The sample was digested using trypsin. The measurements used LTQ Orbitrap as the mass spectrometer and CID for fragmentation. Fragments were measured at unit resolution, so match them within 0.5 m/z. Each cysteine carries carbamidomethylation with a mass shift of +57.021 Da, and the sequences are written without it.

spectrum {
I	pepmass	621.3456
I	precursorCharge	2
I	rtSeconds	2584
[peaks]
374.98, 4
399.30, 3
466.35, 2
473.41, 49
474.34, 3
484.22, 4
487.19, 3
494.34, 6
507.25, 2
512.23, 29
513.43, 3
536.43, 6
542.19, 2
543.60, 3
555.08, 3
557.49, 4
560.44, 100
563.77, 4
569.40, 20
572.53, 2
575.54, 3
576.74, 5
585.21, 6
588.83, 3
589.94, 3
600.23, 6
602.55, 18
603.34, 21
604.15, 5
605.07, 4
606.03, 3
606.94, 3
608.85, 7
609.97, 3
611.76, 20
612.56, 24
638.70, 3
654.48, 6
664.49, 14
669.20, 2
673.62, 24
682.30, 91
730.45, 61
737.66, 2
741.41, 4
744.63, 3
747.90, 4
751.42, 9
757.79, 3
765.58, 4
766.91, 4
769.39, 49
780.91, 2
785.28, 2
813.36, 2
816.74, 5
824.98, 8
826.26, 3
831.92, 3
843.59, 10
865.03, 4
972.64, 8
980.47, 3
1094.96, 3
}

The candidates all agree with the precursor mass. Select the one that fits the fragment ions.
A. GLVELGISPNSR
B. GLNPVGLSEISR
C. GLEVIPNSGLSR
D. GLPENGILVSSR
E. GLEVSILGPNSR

Answer: A

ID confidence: near certain
What each peak is:
mz,ion
399.30,b4
473.41,y4
474.34,y4 iso1
494.34,b5-H2O
512.23,b5
513.43,b5 iso1
560.44,y5
569.40,b6
612.56,parent-H2O++
664.49,b7-H2O
673.62,y6
682.30,b7
730.45,y7
751.42,b8-H2O
769.39,b8
843.59,y8
972.64,y9